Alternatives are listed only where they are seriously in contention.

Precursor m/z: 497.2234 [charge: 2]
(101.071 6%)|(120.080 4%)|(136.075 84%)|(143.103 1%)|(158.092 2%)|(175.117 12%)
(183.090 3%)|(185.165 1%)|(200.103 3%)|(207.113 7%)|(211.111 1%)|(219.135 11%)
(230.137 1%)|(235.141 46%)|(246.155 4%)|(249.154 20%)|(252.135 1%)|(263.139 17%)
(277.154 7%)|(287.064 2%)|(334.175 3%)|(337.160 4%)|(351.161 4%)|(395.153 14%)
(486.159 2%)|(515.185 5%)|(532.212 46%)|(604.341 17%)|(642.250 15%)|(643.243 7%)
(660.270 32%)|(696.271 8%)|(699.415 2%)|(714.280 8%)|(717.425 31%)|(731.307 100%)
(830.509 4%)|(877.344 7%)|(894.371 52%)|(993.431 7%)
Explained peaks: 731.307 [y6], 136.075 [Imm-Y], 894.371 [y7], 532.212 [y4], 235.141 [a2], 660.270 [y5], 263.139 [b2], 395.153 [y3], 175.117 [y1], 714.280 [y6-NH3], 643.243 [y5-NH3], 877.344 [y7-NH3], 101.071 [Imm-Q], 515.185 [y4-NH3], 246.155 [y2], 337.160 [internal AQH], 334.175 [b3], 200.103 [internal AQ], 486.159 [internal AQHC[+45.9877]], 287.064 [internal HC[+45.9877]], 158.092 [y1-NH3]
Assignment: VYAQHC[+45.9877]AR
Confidence in the match: 0.99
Close rivals: n/a
Error: +0.2 ppm
Matched intensity: 76%
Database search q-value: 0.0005
Protein match: Vitellogenin (EOD39_12989, A0A662YPP2)
Location: 195-202
Measured neutral mass: 992.432 Da
Cleavage: one end was not made by the enzyme

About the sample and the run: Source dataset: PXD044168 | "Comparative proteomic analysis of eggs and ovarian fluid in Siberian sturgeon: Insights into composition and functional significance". Species: Acipenser baerii. Digestion protease: trypsin. Instrument | Orbitrap Exploris 480.